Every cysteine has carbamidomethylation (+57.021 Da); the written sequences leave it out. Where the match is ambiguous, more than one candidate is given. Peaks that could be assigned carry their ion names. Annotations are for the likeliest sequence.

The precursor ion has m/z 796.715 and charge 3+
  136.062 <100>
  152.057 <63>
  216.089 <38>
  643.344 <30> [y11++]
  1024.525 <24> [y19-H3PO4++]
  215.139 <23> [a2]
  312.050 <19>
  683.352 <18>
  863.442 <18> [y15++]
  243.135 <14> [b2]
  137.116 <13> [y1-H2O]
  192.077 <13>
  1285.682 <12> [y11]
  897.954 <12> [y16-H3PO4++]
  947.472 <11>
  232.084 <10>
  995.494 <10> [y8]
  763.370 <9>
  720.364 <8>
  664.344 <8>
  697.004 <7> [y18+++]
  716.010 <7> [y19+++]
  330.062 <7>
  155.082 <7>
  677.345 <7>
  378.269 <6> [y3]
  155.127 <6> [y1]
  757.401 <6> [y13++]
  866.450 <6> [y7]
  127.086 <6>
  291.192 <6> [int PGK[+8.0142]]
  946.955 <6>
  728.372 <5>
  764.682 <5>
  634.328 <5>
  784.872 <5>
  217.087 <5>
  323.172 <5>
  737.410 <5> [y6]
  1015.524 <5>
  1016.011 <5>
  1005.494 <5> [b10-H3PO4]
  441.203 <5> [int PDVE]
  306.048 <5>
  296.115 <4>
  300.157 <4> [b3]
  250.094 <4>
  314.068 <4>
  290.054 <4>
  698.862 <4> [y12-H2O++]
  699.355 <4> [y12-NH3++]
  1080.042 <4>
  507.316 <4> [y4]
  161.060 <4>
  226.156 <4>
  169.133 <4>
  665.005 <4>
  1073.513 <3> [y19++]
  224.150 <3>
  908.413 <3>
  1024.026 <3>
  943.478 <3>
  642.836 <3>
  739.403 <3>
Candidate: LEGPVS[+79.9663]PDVEPGK[+8.0142]EETEESK[+8.0142]K[+8.0142]
Estimated probability: 99%
Elemental formula: C79[13C]18H159N18[15N]6O42P | Calculated mass: 2387.1207 Da | Share of listed intensity explained: 35% | Neutral mass: 2387.123 Da | Order taken from the database: L1-E2, P4-S6, P7-D8, V9-E10, P11-K13, T16-E17, S19-K20

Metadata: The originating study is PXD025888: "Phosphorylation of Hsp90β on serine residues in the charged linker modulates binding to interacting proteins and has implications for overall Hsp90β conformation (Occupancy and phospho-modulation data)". Taxonomy: Homo sapiens. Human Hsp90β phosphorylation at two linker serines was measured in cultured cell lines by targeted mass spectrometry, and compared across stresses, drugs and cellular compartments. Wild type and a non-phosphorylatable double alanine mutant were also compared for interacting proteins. Instrument used: Orbitrap Fusion.